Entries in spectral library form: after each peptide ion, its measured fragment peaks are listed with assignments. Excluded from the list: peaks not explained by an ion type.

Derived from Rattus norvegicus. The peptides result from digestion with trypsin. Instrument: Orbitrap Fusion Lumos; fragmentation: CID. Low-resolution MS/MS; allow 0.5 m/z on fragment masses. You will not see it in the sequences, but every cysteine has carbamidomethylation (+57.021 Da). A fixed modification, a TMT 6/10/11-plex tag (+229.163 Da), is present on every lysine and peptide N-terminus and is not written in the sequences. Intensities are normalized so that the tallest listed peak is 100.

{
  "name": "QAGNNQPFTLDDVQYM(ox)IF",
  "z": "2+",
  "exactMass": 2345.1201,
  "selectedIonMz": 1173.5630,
  "msms": [[358.15, 4, "b1"], [589.22, 7, "y4"], [600.33, 5, "b4"], [714.36, 4, "b5"], [717.35, 10, "y5"], [718.46, 5, "y5 13C"], [814.53, 4, "a6"], [842.46, 100, "b6"], [843.38, 42, "b6 13C"], [1046.47, 15, "y8"], [1047.46, 8, "y8 13C"], [1069.44, 5, "b8-NH3"], [1086.56, 27, "b8"], [1087.62, 20, "b8 13C"], [1159.54, 7, "y9"], [1187.59, 10, "b9"], [1188.58, 8, "b9 13C"], [1260.63, 9, "y10"], [1300.73, 38, "b10"], [1301.77, 22, "b10 13C"], [1415.82, 8, "b11"], [1504.76, 33, "y12"], [1629.83, 21, "b13"], [1632.71, 4, "y13"], [1757.86, 8, "b14"]]
}
P(correct): 99%

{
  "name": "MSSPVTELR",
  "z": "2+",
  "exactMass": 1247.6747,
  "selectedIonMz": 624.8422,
  "msms": [[271.17, 6, "y2-NH3"], [288.22, 52, "y2"], [333.19, 4, "a1"], [361.22, 9, "b1"], [448.27, 7, "b2"], [507.26, 2, "a3"], [517.26, 2, "b3-H2O"], [518.27, 2, "y4"], [535.25, 16, "b3"], [615.95, 28, "precursor-H2O 2+"], [714.36, 13, "y6"], [731.36, 20, "b5"], [801.46, 9, "y7"], [814.52, 4, "b6-H2O"], [832.43, 13, "b6"], [888.48, 24, "y8"], [933.50, 6, "a7"], [943.49, 11, "b7-H2O"], [961.47, 100, "b7"], [962.52, 5, "b7 13C"], [1074.55, 17, "b8"]]
}
P(correct): 99%

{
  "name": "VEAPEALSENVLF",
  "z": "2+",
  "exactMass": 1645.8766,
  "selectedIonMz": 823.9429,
  "msms": [[279.16, 6, "y2"], [458.28, 8, "b2"], [529.29, 22, "b3"], [621.35, 7, "y5"], [708.32, 32, "y6"], [755.33, 15, "b5"], [815.19, 21, "precursor-H2O 2+"], [939.50, 100, "b7"], [1026.59, 13, "b8"], [1118.64, 16, "y10"], [1155.61, 17, "b9"], [1189.64, 6, "y11"], [1269.72, 7, "b10"], [1318.70, 7, "y12"], [1368.76, 26, "b11"]]
}
P(correct): 99%

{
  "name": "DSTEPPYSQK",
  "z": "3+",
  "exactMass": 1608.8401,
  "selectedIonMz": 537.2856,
  "msms": [[376.24, 14, "y1"], [377.21, 4, "y1 13C"], [380.15, 4, "b5 2+"], [426.44, 3, "y5 2+"], [429.02, 10, "b6 2+"], [465.92, 16, "y6-H2O 2+"], [474.94, 100, "y6 2+"], [504.42, 10, "y2"], [510.24, 11, "b7 2+"], [531.46, 34, "precursor-H2O 3+"], [554.00, 13, "b8 2+"], [591.35, 11, "y3"], [592.37, 3, "y3 13C"], [662.25, 58, "b4"], [663.26, 22, "b4 13C"], [759.38, 2, "b5"], [851.43, 2, "y5"], [1019.45, 4, "b7"], [1020.52, 3, "b7 13C"]]
}
P(correct): 99%